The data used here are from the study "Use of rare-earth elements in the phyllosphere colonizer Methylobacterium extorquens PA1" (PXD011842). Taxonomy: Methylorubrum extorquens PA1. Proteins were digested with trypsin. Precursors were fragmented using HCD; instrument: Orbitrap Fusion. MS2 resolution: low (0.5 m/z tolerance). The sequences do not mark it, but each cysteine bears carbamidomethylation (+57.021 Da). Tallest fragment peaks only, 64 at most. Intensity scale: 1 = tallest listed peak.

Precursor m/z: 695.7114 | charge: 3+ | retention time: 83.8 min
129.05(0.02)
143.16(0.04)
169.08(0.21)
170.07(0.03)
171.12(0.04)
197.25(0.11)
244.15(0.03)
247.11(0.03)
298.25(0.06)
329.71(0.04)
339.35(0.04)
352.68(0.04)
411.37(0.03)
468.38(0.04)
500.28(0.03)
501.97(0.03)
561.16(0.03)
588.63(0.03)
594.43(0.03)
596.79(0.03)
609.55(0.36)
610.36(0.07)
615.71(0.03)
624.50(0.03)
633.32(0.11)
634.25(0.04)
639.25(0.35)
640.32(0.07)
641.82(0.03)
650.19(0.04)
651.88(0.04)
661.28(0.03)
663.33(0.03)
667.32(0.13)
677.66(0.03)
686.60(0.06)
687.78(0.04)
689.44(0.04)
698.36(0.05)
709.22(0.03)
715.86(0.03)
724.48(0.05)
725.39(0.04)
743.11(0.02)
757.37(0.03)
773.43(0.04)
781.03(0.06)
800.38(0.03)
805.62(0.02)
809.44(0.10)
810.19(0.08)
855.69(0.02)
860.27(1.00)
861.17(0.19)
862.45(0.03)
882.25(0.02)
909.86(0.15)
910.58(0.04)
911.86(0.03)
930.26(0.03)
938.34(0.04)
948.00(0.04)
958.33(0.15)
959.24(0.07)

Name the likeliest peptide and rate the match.
VAPVTGLDDVRFEPGPLFR
ID confidence: very strong, 99%

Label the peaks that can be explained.
609.55 = y10^2, 667.32 = y11^2, 724.48 = y12^2, 781.03 = y13^2, 809.44 = y14^2, 860.27 = y15^2, 909.86 = y16^2, 958.33 = y17^2, 639.25 = y17^3, 171.12 = b2, 468.38 = b5, 143.16 = a2

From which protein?
Probable branched-chain-amino-acid aminotransferase (KEC54_26370, A0AAX3WG79), residues 255 to 273.

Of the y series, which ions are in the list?
y10, y11, y12, y13, y14, y15, y16 and y17.

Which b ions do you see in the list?
b2 and b5.

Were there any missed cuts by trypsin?
Yes; the enzyme missed 1, after R11.